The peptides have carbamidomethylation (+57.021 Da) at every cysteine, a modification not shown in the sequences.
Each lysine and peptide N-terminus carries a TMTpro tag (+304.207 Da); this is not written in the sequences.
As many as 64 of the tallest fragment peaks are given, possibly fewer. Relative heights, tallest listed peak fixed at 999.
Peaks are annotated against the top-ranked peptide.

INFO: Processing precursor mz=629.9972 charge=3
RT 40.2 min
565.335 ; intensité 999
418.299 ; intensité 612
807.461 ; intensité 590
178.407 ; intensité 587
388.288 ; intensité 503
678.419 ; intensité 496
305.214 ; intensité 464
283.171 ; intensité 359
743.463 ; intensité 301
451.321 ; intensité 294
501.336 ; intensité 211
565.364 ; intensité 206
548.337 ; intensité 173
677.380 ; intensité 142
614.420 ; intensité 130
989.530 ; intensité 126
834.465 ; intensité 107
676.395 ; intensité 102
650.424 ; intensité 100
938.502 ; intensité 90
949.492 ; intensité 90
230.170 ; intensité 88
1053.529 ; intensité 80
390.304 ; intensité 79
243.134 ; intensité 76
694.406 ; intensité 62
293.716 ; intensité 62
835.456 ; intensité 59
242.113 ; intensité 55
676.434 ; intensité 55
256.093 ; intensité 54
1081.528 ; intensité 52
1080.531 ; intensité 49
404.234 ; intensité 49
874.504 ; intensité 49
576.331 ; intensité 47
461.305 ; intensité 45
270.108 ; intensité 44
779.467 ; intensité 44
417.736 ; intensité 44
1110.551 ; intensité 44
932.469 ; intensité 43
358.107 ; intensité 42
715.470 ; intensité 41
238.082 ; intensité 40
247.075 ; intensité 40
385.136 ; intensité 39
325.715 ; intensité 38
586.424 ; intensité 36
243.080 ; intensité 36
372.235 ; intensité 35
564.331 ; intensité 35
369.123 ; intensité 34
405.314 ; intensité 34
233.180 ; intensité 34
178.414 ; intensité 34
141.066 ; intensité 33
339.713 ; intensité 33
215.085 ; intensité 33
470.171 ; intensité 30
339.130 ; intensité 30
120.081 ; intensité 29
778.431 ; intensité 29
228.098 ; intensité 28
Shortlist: no reliable match

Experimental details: The sample comes from Homo sapiens. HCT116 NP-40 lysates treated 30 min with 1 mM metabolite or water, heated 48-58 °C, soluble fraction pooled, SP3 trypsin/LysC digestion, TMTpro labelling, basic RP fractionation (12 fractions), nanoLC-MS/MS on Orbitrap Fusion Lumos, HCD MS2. The sample: strain: HCT116; material: cell lysate; extract: soluble fraction after 48-58 °C heat gradient; multiplexed treatments: water control, O-acetyl-ADP-ribose, ADP-ribose, nicotinamide, NAD, AMP (1 mM each). Enzymatic digestion was performed using trypsin. The instrument was Orbitrap Fusion Lumos, and the fragmentation method was HCD.